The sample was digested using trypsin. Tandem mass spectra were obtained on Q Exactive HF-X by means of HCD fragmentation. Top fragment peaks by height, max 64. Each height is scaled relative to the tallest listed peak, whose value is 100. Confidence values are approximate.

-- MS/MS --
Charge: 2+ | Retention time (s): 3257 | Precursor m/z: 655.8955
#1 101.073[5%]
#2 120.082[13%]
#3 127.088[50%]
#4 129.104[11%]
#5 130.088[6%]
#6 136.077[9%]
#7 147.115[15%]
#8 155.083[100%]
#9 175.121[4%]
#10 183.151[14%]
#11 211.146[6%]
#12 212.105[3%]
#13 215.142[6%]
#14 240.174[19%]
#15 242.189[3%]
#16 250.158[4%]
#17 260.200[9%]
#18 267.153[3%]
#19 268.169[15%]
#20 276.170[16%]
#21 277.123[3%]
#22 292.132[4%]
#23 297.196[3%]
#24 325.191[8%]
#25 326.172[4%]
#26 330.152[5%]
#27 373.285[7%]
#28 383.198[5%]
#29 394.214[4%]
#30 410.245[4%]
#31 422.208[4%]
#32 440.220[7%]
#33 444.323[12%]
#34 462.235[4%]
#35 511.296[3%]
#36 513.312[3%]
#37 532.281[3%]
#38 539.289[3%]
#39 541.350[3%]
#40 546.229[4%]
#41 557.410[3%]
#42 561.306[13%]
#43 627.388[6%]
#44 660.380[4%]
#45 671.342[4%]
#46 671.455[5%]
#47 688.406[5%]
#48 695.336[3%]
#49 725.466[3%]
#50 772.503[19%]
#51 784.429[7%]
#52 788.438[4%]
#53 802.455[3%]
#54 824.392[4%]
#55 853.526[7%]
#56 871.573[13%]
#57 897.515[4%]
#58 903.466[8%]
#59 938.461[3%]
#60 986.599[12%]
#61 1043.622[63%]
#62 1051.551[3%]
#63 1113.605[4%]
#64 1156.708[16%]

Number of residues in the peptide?
Residue count: 13.

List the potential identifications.
GPIGDVTNIALIK
Posterior probability: 0.99
Close rivals: none found

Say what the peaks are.
127.088 is a2 | 129.104 is y1-H2O | 130.088 is y1-NH3 | 147.115 is y1 | 155.083 is b2 | 183.151 is int. PI-CO | 211.146 is int. PI | 240.174 is a3 | 242.189 is y2-H2O | 250.158 is b3-H2O | 260.200 is y2 | 268.169 is b3 | 297.196 is a4 | 325.191 is b4 | 373.285 is y3 | 383.198 is int. PIGD | 422.208 is b5-H2O | 440.220 is b5 | 444.323 is y4 | 511.296 is a6 | 513.312 is y10-H2O++ | 539.289 is b6 | 557.410 is y5 | 627.388 is y12++ | 671.455 is y6 | 772.503 is y7 | 871.573 is y8 | 986.599 is y9 | 1043.622 is y10 | 1156.708 is y11